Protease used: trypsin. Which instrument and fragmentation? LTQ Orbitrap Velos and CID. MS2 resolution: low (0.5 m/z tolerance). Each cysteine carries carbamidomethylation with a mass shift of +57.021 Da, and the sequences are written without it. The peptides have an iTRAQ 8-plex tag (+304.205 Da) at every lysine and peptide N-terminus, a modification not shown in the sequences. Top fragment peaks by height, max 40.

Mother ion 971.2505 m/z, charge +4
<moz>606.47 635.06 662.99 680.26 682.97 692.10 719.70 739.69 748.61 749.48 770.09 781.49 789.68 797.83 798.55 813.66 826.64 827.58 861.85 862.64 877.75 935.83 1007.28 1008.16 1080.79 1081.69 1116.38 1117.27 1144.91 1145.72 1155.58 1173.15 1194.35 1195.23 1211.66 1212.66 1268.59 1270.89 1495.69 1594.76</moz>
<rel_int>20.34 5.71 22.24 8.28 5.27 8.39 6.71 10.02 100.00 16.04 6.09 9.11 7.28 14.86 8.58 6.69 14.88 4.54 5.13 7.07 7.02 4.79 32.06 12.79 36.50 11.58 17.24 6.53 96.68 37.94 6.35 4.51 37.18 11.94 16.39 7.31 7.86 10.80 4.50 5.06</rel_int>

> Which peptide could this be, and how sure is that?
EM(ox)VTGSDDLNLVGAFVCQSTIIPSESKGFR
Confidence: 0.99
Other contenders: none close

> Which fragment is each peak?
606.47 y8(2+), 662.99 y9(2+), 680.26 b3, 692.10 b10(2+), 719.70 y10(2+), 748.61 b11(2+), 770.09 y11(2+), 781.49 b4, 797.83 b12(2+), 813.66 y12(2+), 826.64 b13(2+), 877.75 y13(2+), 935.83 b15(2+), 1007.28 y15(2+), 1080.79 y16(2+), 1116.38 y17(2+), 1144.91 y18(2+), 1155.58 b8, 1194.35 y19(2+), 1211.66 y8, 1212.66 y8 isotope, 1268.59 b9, 1270.89 b21-H2O(2+), 1495.69 b11, 1594.76 b12

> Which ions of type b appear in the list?
b3, b4, b8, b9, b10, b11, b12, b13 and b15.

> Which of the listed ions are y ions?
y8, y9, y10, y11, y12, y13, y15, y16, y17, y18 and y19.

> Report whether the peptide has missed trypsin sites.
1, located after K27.